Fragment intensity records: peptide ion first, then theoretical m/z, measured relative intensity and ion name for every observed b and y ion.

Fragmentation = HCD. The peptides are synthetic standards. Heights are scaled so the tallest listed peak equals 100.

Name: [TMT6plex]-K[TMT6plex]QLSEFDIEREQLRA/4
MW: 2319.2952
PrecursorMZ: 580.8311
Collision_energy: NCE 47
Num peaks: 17
246.156 26 y(2)
294.218 38 b(1)^2
358.247 68 b(2)^2
359.240 20 y(3)
386.725 22 y(6)^2
414.789 40 b(3)^2
458.305 51 b(4)^2
487.299 35 y(4)
507.788 54 y(8)^2
522.826 93 b(5)^2
568.994 9 b(10)^3
587.428 15 b(1)
596.361 14 b(6)^2
616.341 42 y(5)
653.874 100 b(7)^2
715.487 5 b(2)
867.444 9 y(14)^2

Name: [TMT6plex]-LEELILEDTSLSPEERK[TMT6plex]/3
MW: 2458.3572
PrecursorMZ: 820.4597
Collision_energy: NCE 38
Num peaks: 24
266.692 16 y(2)^2
331.213 27 y(3)^2
343.254 35 b(1)
376.276 74 y(1)
444.261 20 y(5)^2
472.297 27 b(2)
487.777 17 y(6)^2
587.835 13 y(8)^2
601.339 40 b(3)
638.359 100 y(9)^2
695.872 14 y(10)^2
714.424 66 b(4)
760.394 25 y(11)^2
816.936 11 y(12)^2
827.508 86 b(5)
873.478 14 y(13)^2
887.515 35 y(5)
930.020 19 y(14)^2
940.592 25 b(6)
974.547 20 y(6)
1059.062 15 y(16)^2
1069.634 17 b(7)
1087.631 10 y(7)
1184.661 27 b(8)

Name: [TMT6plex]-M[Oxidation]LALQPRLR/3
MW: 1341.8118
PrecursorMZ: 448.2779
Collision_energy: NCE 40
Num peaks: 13
175.119 80 y(1)
271.182 16 y(4)^2
288.203 15 y(2)
335.211 5 y(5)^2
391.753 7 y(6)^2
427.272 100 y(7)^2
483.814 25 y(8)^2
490.290 19 b(2)
541.357 25 y(4)
669.415 7 y(5)
674.411 5 b(4)
782.500 4 y(6)
853.537 10 y(7)

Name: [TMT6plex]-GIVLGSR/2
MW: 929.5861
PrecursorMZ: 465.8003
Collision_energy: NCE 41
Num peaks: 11
175.119 91 y(1)
262.151 8 y(2)
287.192 33 b(1)
319.172 11 y(3)
400.276 82 b(2)
432.257 13 y(4)
499.344 100 b(3)
531.325 14 y(5)
612.428 25 b(4)
644.409 5 y(6)
669.450 22 b(5)

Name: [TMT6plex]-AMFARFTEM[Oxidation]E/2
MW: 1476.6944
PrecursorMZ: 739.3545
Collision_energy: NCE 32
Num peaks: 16
148.060 11 y(1)
295.096 32 y(2)
301.207 62 b(1)
403.731 33 b(5)^2
424.138 4 y(3)
432.248 36 b(2)
477.265 7 b(6)^2
527.789 14 b(7)^2
579.316 37 b(3)
592.310 100 b(8)^2
650.353 22 b(4)
665.828 24 b(9)^2
806.454 5 b(5)
899.393 3 y(7)
1046.461 5 y(8)
1177.502 8 y(9)

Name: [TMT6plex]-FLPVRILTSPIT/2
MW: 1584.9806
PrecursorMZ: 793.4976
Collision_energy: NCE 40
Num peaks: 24
120.066 3 y(1)
233.150 7 y(2)
330.202 20 y(3)
377.239 100 b(1)
417.234 4 y(4)
478.318 5 b(6)^2
490.323 79 b(2)
534.860 9 b(7)^2
585.384 11 b(8)^2
587.375 3 b(3)
605.382 1 y(11)^2
628.900 22 b(9)^2
677.426 15 b(10)^2
686.444 17 b(4)
733.968 11 b(11)^2
842.545 4 b(5)
900.551 3 y(8)
955.629 2 b(6)
999.620 3 y(9)
1068.713 2 b(7)
1096.672 30 y(10)
1169.761 3 b(8)
1209.757 17 y(11)
1256.793 9 b(9)